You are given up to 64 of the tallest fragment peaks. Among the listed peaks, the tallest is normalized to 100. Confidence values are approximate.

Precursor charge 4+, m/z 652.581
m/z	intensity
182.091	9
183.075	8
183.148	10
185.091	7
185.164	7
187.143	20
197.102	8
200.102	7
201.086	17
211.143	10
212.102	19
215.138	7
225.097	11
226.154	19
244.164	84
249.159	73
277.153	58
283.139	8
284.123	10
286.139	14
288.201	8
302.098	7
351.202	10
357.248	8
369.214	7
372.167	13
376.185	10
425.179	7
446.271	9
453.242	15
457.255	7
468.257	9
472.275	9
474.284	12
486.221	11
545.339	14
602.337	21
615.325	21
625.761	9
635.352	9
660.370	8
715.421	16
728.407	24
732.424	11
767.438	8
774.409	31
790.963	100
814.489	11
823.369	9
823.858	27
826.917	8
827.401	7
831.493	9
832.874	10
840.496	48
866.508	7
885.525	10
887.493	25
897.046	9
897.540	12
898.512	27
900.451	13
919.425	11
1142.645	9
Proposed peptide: QATIGISHFAQDALGDIVFLDLPK and a calcium ion in place of two protons (+37.947 Da), position not fixed by the fragments
Match confidence: 40%
Observed mass: 2606.295 Da
Ion assignments: 182.091 b2-H2O; 183.075 b2-NH3; 200.102 b2; 226.154 y2-H2O; 244.164 y2; 283.139 b3-H2O; 284.123 b3-NH3; 357.248 y3; 372.167 int. SHF; 376.185 int. FLD; 453.242 b5-H2O; 472.275 y4; 732.424 y6; 823.369 b16-H2O(2+); 823.858 b16-NH3(2+); 826.917 y15(2+); 831.493 y7; 900.451 y16(2+)

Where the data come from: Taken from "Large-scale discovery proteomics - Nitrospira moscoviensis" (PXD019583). Sample origin: Nitrospira moscoviensis. Proteins were digested with trypsin. The mass spectrometer was Q Exactive.